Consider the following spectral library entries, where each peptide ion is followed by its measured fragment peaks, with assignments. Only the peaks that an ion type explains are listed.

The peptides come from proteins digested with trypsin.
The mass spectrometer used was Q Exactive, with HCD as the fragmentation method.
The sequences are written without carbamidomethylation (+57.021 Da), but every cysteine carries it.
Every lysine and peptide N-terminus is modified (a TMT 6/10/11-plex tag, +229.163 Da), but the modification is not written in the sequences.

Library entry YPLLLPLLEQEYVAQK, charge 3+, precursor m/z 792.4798
1. 102.056, 11 "imm E"
2. 136.077, 11 "imm Y"
3. 183.152, 16 "internal PL-CO"
4. 211.146, 21 "internal PL"
5. 230.173, 32 "intact tag"
6. 258.111, 11 "internal EQ"
7. 324.232, 19 "internal PLL"
8. 376.280, 37 "y1"
9. 393.237, 27 "b1"
10. 453.276, 12 "internal PLLE"
11. 504.339, 30 "y2"
12. 575.378, 59 "y3"
13. 603.376, 22 "b3"
14. 674.444, 23 "y4"
15. 716.463, 67 "b4"
16. 716.902, 9 "y10-NH3^2+"
17. 829.547, 100 "b5"
18. 837.507, 24 "y5"
19. 1039.682, 19 "b7"
Estimated confidence: confident

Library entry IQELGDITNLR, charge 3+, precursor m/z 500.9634
1. 101.073, 4 "imm Q"
2. 102.056, 17 "imm E"
3. 158.094, 7 "y1-NH3"
4. 175.121, 31 "y1"
5. 197.131, 5 "internal IT-H2O"
6. 215.141, 6 "internal IT"
7. 216.100, 10 "internal TN"
8. 230.173, 50 "intact tag"
9. 271.179, 10 "y2-NH3"
10. 286.143, 3 "internal LGD"
11. 288.206, 5 "y2"
12. 315.263, 19 "a1"
13. 343.258, 51 "b1"
14. 385.222, 7 "y3-NH3"
15. 402.250, 12 "y3"
16. 443.322, 8 "a2"
17. 471.318, 69 "b2"
18. 486.273, 3 "y4-NH3"
19. 503.299, 56 "y4"
20. 572.367, 35 "a3"
21. 600.362, 100 "b3"
22. 616.384, 39 "y5"
23. 713.444, 5 "b4"
24. 731.409, 6 "y6"
25. 788.434, 39 "y7"
26. 885.499, 19 "b6"
Estimated confidence: confident